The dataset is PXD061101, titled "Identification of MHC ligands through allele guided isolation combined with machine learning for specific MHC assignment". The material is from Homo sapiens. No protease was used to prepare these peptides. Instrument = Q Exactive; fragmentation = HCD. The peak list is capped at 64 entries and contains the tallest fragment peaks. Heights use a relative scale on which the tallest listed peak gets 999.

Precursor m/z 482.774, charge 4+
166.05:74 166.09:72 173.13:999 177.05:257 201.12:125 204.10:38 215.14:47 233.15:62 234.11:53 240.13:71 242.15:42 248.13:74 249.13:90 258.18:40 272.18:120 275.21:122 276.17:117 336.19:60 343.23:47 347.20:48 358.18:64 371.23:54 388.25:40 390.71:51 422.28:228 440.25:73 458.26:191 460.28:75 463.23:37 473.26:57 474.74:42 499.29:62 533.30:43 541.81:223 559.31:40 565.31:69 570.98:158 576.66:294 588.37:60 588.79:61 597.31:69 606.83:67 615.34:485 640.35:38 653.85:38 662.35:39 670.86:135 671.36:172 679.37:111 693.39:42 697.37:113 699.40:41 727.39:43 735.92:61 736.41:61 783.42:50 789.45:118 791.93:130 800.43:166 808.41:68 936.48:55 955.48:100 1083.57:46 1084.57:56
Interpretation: SIKELQFYRNNIFKK (confidence 99%)
Modified residues: none
Formula: C90H142N24O23
Matched intensity: 63%
Precursor neutral mass: 1927.067 Da
Stretches of unproven order: S1-I2, R9-N10
Ion assignments: 275.21 [y(2)], 422.28 [y(3)], 460.28 [y(7)++], 541.81 [y(8)++], 615.34 [y(9)++], 679.37 [y(10)++], 735.92 [y(11)++], 800.43 [y(12)++], 576.66 [y(13)+++], 201.12 [b(2)], 458.26 [b(4)], 699.40 [b(6)], 640.35 [b(10)++], 697.37 [b(11)++], 258.18 [y(2)-NH3], 533.30 [y(8)-NH3++], 606.83 [y(9)-NH3++], 670.86 [y(10)-NH3++], 791.93 [y(12)-NH3++], 440.25 [b(4)-H2O], 173.13 [a(2)], 242.15 [internal LQ], 276.17 [internal FK], 371.23 [internal IKE], 499.29 [internal KELQ], 671.36 [y(10)-NH3++ 13C], 736.41 [y(11)++ 13C]